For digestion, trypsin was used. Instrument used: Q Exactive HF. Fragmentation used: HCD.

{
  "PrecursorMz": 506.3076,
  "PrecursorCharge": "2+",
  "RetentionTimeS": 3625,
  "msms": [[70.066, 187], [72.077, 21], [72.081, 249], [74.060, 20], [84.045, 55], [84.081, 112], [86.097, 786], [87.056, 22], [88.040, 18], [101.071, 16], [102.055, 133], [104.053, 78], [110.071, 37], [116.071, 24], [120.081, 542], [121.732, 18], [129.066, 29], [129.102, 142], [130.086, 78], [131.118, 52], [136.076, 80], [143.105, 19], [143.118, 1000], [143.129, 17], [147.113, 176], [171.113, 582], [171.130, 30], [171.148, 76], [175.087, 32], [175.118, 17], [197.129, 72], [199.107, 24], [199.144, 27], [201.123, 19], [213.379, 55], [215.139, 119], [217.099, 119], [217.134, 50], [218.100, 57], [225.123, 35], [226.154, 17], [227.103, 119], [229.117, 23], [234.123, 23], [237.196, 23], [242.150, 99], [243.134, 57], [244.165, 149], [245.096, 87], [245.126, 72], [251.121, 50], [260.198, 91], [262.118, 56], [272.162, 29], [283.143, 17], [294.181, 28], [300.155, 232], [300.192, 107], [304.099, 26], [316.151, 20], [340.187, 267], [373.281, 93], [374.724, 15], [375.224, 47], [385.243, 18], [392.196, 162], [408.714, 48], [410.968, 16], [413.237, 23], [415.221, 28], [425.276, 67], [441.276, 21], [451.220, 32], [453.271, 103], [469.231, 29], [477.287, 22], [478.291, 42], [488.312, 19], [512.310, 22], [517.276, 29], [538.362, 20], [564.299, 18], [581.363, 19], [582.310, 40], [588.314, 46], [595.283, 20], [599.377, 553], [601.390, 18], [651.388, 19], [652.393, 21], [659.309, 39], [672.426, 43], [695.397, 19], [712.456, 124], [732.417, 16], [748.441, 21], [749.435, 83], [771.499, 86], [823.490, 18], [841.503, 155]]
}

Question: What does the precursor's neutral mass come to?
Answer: 1010.601 Da [(m/z − 1.00728) × 2].

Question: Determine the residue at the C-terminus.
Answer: K (lysine).

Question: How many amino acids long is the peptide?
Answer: Peptide length = 9 residues.

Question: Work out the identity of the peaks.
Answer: 147.113 [y1], 260.198 [y2], 373.281 [y3], 599.377 [y5], 300.192 [y5²⁺], 712.456 [y6], 841.503 [y7], 171.113 [b2], 300.155 [b3], 413.237 [b4], 129.102 [y1-H2O], 130.086 [y1-NH3], 581.363 [y5-H2O], 823.490 [y7-H2O], 143.118 [a2], 272.162 [a3], 385.243 [a4], 199.107 [internal PE-CO], 215.139 [internal LE-CO], 225.123 [internal LE-H2O], 227.103 [internal PE], 243.134 [internal LE], 340.187 [internal EIP], 453.271 [internal LEIP], 469.231 [internal EIPE], 70.066 [immonium P], 84.045 [immonium E-H2O], 84.081 [immonium K-NH3], 86.097 [immonium L/I], 102.055 [immonium E]

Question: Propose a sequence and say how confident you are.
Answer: GLEIPELIK
Assignment confidence: 0.99

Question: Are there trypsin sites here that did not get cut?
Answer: No site was missed.

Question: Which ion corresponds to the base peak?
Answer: At m/z 143.118 the ion is a2, which denotes the first 2 residues (GL), charge 1+, minus CO.

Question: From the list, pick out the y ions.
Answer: y1, y2, y3, y5, y6 and y7.

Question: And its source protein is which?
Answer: DNA helicase RecQ (SAMN05192540_2329, A0A1H4PPG1, Maribacter dokdonensis), residues 657 to 665; the same sequence is also encoded elsewhere (other genes: 2).